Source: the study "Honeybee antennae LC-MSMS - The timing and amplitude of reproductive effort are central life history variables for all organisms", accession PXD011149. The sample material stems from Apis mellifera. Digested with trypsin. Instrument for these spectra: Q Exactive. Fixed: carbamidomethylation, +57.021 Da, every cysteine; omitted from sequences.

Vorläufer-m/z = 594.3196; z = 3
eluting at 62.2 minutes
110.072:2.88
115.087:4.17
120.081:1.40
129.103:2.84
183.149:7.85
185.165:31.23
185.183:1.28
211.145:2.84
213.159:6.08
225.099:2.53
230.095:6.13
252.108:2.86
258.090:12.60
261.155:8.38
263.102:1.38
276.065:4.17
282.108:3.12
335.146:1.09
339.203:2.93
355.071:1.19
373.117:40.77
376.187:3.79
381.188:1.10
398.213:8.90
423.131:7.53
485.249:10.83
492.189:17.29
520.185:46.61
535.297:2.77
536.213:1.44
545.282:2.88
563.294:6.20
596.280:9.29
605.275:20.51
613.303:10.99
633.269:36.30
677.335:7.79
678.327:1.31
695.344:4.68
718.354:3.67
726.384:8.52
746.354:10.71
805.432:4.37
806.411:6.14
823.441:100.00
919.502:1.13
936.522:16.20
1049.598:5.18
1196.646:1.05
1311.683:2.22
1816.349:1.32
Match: LVPCDFIIPIQSHNK
Assignment confidence: very strong, 99%
PTMs: only the fixed ones; Chemical formula: C81H129N21O22S; Matched intensity: 87%; Cleavages seen: 10 of 14; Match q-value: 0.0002; Protein match: Glucose-6-phosphate isomerase (551154, A0A7M7RA26); Protein positions: 404-418; Order taken from the database: L1-V2, P3-C4, D5-F6, N14-K15
Ion assignments:
823.441  y7
520.185  internal PCDF
373.117  internal PCD
633.269  internal PCDFI
185.165  a2
936.522  y8
258.090  internal PC
613.303  y5
485.249  y4
746.354  internal PCDFII
596.280  y5-NH3
398.213  y3
726.384  y6
261.155  y2
183.149  internal IP-CO
677.335  internal PIQSHN
423.131  internal CDF
563.294  internal PIQSH
806.411  y7-NH3
230.095  internal PC-CO
213.159  b2
1049.598  y9
805.432  y7-H2O
276.065  internal CD
376.187  internal DFI
339.203  internal PIQ
110.072  immonium H
252.108  internal HN
211.145  internal IP
129.103  y1-H2O
225.099  internal SH
1311.683  y11
536.213  internal CDFI
120.081  immonium F
263.102  internal DF
919.502  y8-NH3
381.188  y3-NH3